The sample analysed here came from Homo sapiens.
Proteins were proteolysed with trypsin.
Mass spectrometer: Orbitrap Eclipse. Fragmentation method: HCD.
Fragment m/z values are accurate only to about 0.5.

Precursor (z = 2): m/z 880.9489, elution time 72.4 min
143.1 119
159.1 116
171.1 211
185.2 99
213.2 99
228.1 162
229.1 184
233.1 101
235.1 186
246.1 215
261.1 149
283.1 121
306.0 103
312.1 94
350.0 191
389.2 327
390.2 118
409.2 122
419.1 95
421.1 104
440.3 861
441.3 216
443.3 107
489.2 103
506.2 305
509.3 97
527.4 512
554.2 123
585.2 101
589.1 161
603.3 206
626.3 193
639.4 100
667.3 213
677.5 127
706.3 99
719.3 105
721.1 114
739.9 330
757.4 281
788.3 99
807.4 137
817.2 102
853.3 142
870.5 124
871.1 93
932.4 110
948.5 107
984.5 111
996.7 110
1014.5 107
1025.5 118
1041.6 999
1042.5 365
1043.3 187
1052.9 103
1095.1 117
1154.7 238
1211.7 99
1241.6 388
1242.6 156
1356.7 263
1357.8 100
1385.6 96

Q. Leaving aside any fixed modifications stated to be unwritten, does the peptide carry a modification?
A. Yes. Mods: oxidation on M4.

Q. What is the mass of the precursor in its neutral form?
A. 1759.883 Da, where the mass equals 2 times (m/z − 1.00728).

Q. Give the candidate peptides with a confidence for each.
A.
1. VASM[Oxidation]DSIGNLMVSPPVK, probability 99%

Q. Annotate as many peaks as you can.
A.
143.1,a2
171.1,b2
228.1,y2-H2O
229.1,y2-NH3
246.1,y2
440.3,y4
441.3,y4 13C
509.3,y5-H2O
527.4,y5
589.1,b6-H2O
626.3,y6
757.4,y7
870.5,y8
984.5,y9
1041.6,y10
1042.5,y10 13C
1154.7,y11
1241.6,y12
1242.6,y12 13C
1356.7,y13
1357.8,y13 13C

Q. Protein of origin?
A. Inactive protein-arginine deiminase type-6 (PADI6, Q6TGC4), residues 410 to 426.

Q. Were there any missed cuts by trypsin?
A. No missed sites.

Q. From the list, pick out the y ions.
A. y2, y4, y5, y6, y7, y8, y9, y10, y11, y12 and y13.